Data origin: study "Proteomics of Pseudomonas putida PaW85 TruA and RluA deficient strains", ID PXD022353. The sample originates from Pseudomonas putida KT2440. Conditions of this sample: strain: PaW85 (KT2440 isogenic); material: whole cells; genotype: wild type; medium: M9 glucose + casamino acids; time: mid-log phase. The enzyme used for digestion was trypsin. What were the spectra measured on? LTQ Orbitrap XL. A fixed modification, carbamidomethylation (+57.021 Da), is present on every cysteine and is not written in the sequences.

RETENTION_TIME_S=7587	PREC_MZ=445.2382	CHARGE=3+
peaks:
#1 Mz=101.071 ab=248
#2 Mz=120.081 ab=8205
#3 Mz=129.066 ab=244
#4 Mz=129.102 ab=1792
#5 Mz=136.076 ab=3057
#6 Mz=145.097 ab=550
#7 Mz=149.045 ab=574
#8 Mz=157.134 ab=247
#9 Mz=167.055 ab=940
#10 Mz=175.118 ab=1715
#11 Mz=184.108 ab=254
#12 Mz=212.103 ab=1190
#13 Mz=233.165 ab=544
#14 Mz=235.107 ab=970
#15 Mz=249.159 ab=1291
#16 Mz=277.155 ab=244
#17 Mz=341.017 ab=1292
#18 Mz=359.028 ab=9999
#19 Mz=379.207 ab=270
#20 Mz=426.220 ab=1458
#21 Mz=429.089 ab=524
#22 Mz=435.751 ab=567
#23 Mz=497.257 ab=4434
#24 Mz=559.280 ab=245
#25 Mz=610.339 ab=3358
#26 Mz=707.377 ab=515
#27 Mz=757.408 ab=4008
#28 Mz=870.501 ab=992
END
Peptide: AGTAYLFLANHR (prob. 0.99)
Monoisotopic mass: 1332.6939 Da | Precursor mass error: -0.8 ppm | Bonds covered: 7 of 11 | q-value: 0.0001 | Protein match: Phospholipid/glycerol acyltransferase domain-containing protein (PP_0756, Q88PU2) | Protein's organism: Pseudomonas putida | Measured neutral mass: 1332.693 Da
Explained peaks:
- a2, 101.071
- F immonium, 120.081
- b2, 129.066
- Y immonium, 136.076
- y1, 175.118
- b3-18, 212.103
- int AY, 235.107
- int YL-28, 249.159
- int YL, 277.155
- y6(2+), 379.207
- y3, 426.220
- y7(2+), 435.751
- y4, 497.257
- b6-18, 559.280
- y5, 610.339
- y6, 757.408
- y7, 870.501